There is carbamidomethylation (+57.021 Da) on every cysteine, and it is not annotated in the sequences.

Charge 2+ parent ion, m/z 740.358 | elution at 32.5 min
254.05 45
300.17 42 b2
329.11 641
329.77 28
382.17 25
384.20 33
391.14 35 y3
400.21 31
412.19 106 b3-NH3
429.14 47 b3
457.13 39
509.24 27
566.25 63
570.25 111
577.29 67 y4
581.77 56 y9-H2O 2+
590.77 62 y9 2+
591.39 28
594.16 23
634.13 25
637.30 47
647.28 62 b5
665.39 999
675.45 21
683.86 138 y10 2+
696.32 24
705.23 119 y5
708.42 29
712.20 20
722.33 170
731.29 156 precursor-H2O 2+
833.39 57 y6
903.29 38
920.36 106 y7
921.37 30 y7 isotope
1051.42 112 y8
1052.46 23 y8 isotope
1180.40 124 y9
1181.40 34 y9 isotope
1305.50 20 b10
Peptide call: IWEMSKQWSER - 99%
Modified residues: none; Calculated mass: 1478.6976 Da; Cleavages seen: 9 of 10; Observed mass: 1478.701 Da

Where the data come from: Recorded for this sample: run type: standard; material: synthetic tryptic peptide pool. Fragmentation was carried out by CID, with Orbitrap Fusion ETD as the instrument. MS2 resolution: low (0.5 m/z tolerance). Source: synthetic peptides.